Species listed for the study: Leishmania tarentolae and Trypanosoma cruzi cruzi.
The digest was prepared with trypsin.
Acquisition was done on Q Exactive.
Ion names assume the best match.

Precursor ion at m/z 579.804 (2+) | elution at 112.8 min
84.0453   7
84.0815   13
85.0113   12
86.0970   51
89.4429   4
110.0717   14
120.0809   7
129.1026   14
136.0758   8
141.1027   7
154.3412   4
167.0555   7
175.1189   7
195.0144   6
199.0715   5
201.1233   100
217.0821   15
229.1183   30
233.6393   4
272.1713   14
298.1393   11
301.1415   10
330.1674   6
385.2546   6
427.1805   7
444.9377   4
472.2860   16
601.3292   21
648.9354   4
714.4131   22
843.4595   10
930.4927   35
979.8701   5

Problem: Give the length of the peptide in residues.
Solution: 10 residues.

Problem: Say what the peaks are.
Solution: E-H2O immonium at 84.05; L/I immonium at 86.10; y1 at 175.12; int(SE-H2O) at 199.07; a2 at 201.12; int(SE) at 217.08; b2 at 229.12; y2 at 272.17; b3-H2O at 298.14; int(LSE) at 330.17; y3 at 385.25; b4-H2O at 427.18; y4 at 472.29; y5 at 601.33; y6 at 714.41; y7 at 843.46; y8 at 930.49

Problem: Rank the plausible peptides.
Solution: DLSELESLPR
ID confidence: 99%
Next best: none in contention

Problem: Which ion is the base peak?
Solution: m/z 201.1233 is due to a2, that is, the first 2 residues (DL), charge 1+, minus CO.

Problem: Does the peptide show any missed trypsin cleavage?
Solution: None were missed.

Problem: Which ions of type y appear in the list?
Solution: y1, y2, y3, y4, y5, y6, y7 and y8.